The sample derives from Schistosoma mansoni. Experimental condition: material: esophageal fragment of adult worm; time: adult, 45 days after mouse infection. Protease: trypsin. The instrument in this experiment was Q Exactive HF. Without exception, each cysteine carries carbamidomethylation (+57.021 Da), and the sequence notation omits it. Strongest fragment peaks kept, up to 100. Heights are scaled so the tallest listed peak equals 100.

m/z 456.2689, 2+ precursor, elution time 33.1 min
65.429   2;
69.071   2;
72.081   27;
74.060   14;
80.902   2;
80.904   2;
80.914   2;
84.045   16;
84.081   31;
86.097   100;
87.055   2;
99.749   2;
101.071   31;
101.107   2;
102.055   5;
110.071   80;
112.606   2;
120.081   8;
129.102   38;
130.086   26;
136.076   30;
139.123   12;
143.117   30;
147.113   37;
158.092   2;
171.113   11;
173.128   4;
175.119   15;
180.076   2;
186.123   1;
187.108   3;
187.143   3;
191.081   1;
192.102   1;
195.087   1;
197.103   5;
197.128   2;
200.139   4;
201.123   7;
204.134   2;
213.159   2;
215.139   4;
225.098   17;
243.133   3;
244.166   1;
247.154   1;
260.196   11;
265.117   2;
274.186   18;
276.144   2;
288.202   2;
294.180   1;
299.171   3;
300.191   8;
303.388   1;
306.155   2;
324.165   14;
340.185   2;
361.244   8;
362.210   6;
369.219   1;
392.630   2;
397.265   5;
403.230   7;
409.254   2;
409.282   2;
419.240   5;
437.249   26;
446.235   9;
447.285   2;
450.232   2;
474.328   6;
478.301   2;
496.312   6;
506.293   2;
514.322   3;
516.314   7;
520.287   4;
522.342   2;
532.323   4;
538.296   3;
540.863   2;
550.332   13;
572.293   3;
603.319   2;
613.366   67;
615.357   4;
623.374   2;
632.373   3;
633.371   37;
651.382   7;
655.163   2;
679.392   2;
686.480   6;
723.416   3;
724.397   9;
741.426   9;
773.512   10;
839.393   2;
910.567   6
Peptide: AVQPLEVR, 0.99
Formula: C40H70N12O12
Calculated mass: 910.5236 Da
Error: -0.4 ppm
Matched intensity: 38%
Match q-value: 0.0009
Stretches of unproven order: A1-V2
Interpreted peaks: 72.081 -> imm(V), 84.045 -> imm(E-H2O), 86.097 -> imm(L/I), 101.071 -> imm(Q), 102.055 -> imm(E), 143.117 -> a(2), 158.092 -> y(1)-NH3, 171.113 -> b(2), 175.119 -> y(1), 274.186 -> y(2), 299.171 -> b(3), 340.185 -> internal PLE, 362.210 -> y(6)-H2O++, 403.230 -> y(3), 516.314 -> y(4), 613.366 -> y(5), 723.416 -> y(6)-H2O, 724.397 -> y(6)-NH3, 741.426 -> y(6)
Probably co-isolated: HSVIITIK/2 at m/z 455.79, with 147.113 -> y(1), 225.098 -> b(2), 260.196 -> y(2), 324.165 -> b(3), 361.244 -> y(3), 437.249 -> b(4), 474.328 -> y(4), 550.332 -> b(5), 651.382 -> b(6), 686.480 -> y(6), 773.512 -> y(7)